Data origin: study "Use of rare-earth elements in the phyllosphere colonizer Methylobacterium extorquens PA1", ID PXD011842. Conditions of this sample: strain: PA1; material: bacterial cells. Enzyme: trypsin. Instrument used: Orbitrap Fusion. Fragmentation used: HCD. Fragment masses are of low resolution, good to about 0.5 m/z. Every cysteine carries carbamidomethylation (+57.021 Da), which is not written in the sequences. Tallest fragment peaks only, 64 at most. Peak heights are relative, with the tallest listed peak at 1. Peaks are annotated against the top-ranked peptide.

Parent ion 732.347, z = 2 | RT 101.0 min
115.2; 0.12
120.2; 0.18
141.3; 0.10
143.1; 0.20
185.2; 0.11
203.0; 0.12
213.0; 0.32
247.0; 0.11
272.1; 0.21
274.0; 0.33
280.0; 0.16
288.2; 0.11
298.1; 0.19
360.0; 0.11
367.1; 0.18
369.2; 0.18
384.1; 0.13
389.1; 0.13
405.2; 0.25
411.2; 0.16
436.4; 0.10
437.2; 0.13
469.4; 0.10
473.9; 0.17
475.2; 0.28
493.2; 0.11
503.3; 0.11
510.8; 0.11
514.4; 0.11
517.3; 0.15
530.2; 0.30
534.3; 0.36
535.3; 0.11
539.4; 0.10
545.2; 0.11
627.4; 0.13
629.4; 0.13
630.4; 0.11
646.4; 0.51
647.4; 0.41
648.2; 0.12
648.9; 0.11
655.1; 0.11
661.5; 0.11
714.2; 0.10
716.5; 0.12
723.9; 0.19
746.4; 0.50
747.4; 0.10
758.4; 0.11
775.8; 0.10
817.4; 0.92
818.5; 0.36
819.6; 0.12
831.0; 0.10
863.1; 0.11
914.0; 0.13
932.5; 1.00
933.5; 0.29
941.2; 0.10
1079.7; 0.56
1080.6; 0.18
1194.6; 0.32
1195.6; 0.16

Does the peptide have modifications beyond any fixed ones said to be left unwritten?
No, none.

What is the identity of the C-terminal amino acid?
Residue: arginine (R).

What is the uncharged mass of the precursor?
Using (m/z − 1.00728) × 2, the mass is 1462.679 Da.

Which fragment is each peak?
y2	274.0
y3	405.2
y4	534.3
y5	647.4
y6	746.4
y7	817.4
y8	932.5
y9	1079.7
y10	1194.6
y11++	646.4
y4-NH3	517.3
b4-H2O	367.1
imm. F	120.2
y4 13C	535.3
y6 13C	747.4
y7 13C	818.5
y8 13C	933.5
y9 13C	1080.6
y10 13C	1195.6

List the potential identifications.
DGPDFDAVLEMVR
Chance of being right: 99%